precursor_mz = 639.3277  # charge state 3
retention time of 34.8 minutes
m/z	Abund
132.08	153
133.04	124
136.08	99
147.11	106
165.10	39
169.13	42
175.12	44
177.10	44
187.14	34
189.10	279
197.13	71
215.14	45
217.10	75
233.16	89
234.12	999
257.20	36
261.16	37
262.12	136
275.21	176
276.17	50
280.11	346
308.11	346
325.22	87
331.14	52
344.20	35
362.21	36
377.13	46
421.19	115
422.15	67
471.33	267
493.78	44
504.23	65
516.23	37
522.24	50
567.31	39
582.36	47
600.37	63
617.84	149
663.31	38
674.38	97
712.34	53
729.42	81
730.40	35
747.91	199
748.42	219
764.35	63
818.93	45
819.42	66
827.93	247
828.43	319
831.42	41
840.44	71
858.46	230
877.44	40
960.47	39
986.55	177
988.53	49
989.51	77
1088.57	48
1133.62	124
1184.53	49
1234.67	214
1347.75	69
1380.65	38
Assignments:
ion	m/z
a2	234.12
int FC(+57.02)-CO	280.11
int FC(+57.02)	308.11
y13²⁺+i	828.43
y4	471.33
y13²⁺	827.93
y7	858.46
y12²⁺+i	748.42
y10	1234.67
y12²⁺	747.91
y8	986.55
y2	275.21
y10²⁺	617.84
b2	262.12
y9	1133.62
Imm-C(cam)	133.04
int C(+57.02)FI	421.19
y1	147.11
y11²⁺	674.38
int FI-CO	233.16
int PVK	325.22
y6	729.42
int PV	197.13
y7-H2O	840.44
y11	1347.75
b3	422.15
y13-NH3²⁺	819.42
y5	600.37
int C(+57.02)FIT	522.24
int FK	276.17
y5-H2O	582.36
int IT	215.14
y13-H2O²⁺	818.93
y8²⁺	493.78
int PV-CO	169.13
y9²⁺	567.31
int FI	261.16
int KEEE	516.23
y2-H2O	257.20
int FIT	362.21
int FIT-H2O	344.20
int IT-CO	187.14
Proposed peptide: (+57.02)-GFC(+57.02)FITFKEEEPVKK
Estimated probability: 70%
Measured neutral mass: 1914.961 Da

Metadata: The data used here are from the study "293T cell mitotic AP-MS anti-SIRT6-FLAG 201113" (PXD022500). The sample material stems from Homo sapiens. The sample: strain: HEK293T; material: cells; treatment: paclitaxel (mitotic arrest); time: mitosis; medium: DMEM with 10% fetal bovine serum; extract: anti-FLAG immunoprecipitation, in-gel digest. Digestion enzyme: trypsin. Spectra from Q Exactive HF, fragmentation method HCD.